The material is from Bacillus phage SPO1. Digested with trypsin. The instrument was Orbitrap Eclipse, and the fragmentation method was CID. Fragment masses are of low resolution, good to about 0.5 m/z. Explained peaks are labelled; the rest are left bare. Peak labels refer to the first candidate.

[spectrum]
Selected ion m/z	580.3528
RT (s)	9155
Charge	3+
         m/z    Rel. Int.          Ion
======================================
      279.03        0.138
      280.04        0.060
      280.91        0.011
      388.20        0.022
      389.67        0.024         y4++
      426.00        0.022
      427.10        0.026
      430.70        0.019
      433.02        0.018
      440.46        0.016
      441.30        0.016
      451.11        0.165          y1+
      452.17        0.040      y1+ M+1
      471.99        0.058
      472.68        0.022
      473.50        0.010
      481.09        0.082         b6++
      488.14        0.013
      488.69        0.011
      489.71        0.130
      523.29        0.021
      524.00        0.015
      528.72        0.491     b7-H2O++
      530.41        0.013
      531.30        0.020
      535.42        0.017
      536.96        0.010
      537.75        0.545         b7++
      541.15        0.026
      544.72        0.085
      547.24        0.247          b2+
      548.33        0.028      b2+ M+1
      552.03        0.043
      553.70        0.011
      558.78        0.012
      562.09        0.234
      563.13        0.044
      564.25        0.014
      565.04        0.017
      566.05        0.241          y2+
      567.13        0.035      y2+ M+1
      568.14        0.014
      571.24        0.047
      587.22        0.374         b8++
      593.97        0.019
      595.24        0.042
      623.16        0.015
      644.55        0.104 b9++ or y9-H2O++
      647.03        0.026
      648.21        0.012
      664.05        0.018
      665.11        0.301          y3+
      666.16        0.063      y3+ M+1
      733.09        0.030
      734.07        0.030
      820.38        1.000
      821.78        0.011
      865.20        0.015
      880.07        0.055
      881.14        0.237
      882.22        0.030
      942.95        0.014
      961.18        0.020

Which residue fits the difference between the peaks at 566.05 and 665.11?
The match is valine (V): gap 99.06, residue mass 99.07.

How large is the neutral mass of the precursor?
1738.037 Da, i.e. (m/z − 1.00728) × 3.

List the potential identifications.
(+304.21)-ELIAETIVDK(+304.21) 0.99

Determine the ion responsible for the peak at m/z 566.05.
For m/z 566.05, the assignment is y2+: the last 2 residues (DK), charge 1+.

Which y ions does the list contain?
y1, y2, y3 and y4.

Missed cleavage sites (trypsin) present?
It has none.